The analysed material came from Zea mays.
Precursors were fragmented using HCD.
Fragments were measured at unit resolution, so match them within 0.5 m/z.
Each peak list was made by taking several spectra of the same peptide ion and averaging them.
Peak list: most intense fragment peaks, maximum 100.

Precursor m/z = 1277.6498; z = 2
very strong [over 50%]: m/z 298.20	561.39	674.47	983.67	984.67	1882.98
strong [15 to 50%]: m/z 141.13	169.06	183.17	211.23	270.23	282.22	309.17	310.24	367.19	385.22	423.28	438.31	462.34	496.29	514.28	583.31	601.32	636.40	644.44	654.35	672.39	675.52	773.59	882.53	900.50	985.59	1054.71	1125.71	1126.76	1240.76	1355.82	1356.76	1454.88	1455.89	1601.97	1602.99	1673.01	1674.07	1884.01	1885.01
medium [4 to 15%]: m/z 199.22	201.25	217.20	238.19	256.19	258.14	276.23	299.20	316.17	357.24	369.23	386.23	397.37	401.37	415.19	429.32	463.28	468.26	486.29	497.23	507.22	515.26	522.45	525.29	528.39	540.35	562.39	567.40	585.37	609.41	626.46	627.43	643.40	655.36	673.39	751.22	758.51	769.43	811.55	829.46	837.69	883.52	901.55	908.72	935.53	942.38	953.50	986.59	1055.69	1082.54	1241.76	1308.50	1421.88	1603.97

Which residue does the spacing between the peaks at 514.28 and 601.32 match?
The match is serine (S): gap 87.04, residue mass 87.03.

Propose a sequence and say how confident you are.
PAESESAPLAFVDDAAPLVIVGEEK (very strong)

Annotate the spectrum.
983.67 is y9 | 298.20 is b3 | 674.47 is y6 | 1882.98 is y18 | 984.67 is y9 iso1 | 561.39 is y5 | 1884.01 is y18 iso1 | 462.34 is y4 | 654.35 is b7-H2O | 672.39 is b7 | 496.29 is b5-H2O | 514.28 is b5 | 1355.82 is y13 | 385.22 is b4 | 169.06 is b2 | 1601.97 is y15 | 1125.71 is y11 | 1454.88 is y14 | 367.19 is b4-H2O | 1602.99 is y15 iso1 | 1054.71 is y10 | 1455.89 is y14 iso1 | 583.31 is b6-H2O | 644.44 is a7 | 601.32 is b6 | 773.59 is y7 | 141.13 is a2 | 882.53 is b9 | 1240.76 is y12 | 675.52 is y6 iso1 | 270.23 is a3 | 1126.76 is y11 iso1 | 1356.76 is y13 iso1 | 1674.07 is y16 iso1 | 1673.01 is y16 | 486.29 is a5 | 1055.69 is y10 iso1 | 562.39 is y5 iso1 | 357.24 is a4 | 276.23 is y2 | 769.43 is b8 | 515.26 is b5 iso1 | 953.50 is b10 | 1241.76 is y12 iso1 | 386.23 is b4 iso1 | 497.23 is b5-H2O iso1 | 673.39 is b7 iso1 | 883.52 is b9 iso1 | 655.36 is b7-H2O iso1 | 942.38 is y18^2+ | 935.53 is b10-H2O | 1082.54 is b11-H2O | 463.28 is y4 iso1

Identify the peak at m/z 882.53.
Identity of m/z 882.53: b9 - the first 9 residues (PAESESAPL), charge 1+.

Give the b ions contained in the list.
b2, b3, b4, b5, b6, b7, b8, b9 and b10.

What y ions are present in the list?
y2, y4, y5, y6, y7, y9, y10, y11, y12, y13, y14, y15, y16 and y18.